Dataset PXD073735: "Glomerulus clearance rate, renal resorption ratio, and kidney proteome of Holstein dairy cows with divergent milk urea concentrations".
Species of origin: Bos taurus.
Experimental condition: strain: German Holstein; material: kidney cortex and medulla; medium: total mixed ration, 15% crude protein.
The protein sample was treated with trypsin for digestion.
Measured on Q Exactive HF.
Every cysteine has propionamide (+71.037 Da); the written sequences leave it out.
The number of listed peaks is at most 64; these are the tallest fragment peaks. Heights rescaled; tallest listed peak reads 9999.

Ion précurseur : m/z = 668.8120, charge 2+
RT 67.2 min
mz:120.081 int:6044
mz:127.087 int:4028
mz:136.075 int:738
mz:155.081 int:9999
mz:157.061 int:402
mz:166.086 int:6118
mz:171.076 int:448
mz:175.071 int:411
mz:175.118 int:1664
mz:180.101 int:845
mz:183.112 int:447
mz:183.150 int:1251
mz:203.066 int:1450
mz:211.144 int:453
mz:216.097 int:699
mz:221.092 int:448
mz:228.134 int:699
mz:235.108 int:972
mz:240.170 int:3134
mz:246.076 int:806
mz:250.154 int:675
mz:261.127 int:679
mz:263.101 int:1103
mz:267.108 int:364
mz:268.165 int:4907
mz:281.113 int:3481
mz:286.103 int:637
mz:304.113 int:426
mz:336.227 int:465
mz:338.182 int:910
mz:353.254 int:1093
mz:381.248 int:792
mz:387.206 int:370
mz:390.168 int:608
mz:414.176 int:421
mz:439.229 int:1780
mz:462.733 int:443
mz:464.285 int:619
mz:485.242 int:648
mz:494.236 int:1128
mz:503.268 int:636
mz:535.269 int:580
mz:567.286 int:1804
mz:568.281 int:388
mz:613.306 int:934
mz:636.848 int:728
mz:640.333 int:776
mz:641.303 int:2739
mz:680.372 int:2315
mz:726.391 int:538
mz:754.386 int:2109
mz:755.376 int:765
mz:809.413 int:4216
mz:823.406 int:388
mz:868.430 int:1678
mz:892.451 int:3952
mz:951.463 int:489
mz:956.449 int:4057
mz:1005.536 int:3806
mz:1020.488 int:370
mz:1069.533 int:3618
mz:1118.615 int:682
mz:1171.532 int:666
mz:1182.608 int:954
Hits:
1. LNEHFLNTSDF (99%)
PTMs: none
Formula: C60H85N15O20
Calculated monoisotopic mass: 1335.6095 Da
Mass error: -0.1 ppm
Protein match: Isocitrate dehydrogenase [NADP], mitochondrial (IDH2, Q04467)
Position in protein: 427-437
Residues the ladder does not order: L1-N2, E3-H4
Labelled peaks:
mz:120.081 int:6044 "imm F"
mz:127.087 int:4028 "none"
mz:136.075 int:738 "none"
mz:155.081 int:9999 "none"
mz:157.061 int:402 "none"
mz:166.086 int:6118 "y1+"
mz:171.076 int:448 "none"
mz:175.071 int:411 "none"
mz:175.118 int:1664 "none"
mz:180.101 int:845 "none"
mz:183.112 int:447 "none"
mz:183.150 int:1251 "none"
mz:203.066 int:1450 "none"
mz:211.144 int:453 "none"
mz:216.097 int:699 "none"
mz:221.092 int:448 "none"
mz:228.134 int:699 "b2+"
mz:235.108 int:972 "none"
mz:240.170 int:3134 "none"
mz:246.076 int:806 "none"
mz:250.154 int:675 "none"
mz:261.127 int:679 "none"
mz:263.101 int:1103 "y2-H2O+"
mz:267.108 int:364 "none"
mz:268.165 int:4907 "none"
mz:281.113 int:3481 "y2+"
mz:286.103 int:637 "internal TSD-H2O"
mz:304.113 int:426 "internal TSD"
mz:336.227 int:465 "none"
mz:338.182 int:910 "none"
mz:353.254 int:1093 "none"
mz:381.248 int:792 "none"
mz:387.206 int:370 "none"
mz:390.168 int:608 "none"
mz:414.176 int:421 "internal EHF"
mz:439.229 int:1780 "none"
mz:462.733 int:443 "none"
mz:464.285 int:619 "none"
mz:485.242 int:648 "b8++"
mz:494.236 int:1128 "b4+"
mz:503.268 int:636 "none"
mz:535.269 int:580 "none"
mz:567.286 int:1804 "none"
mz:568.281 int:388 "none"
mz:613.306 int:934 "a5+"
mz:636.848 int:728 "none"
mz:640.333 int:776 "none"
mz:641.303 int:2739 "b5+"
mz:680.372 int:2315 "none"
mz:726.391 int:538 "a6+"
mz:754.386 int:2109 "b6+"
mz:755.376 int:765 "none"
mz:809.413 int:4216 "none"
mz:823.406 int:388 "none"
mz:868.430 int:1678 "b7+"
mz:892.451 int:3952 "none"
mz:951.463 int:489 "b8-H2O+"
mz:956.449 int:4057 "none"
mz:1005.536 int:3806 "none"
mz:1020.488 int:370 "none"
mz:1069.533 int:3618 "none"
mz:1118.615 int:682 "none"
mz:1171.532 int:666 "b10+"
mz:1182.608 int:954 "none"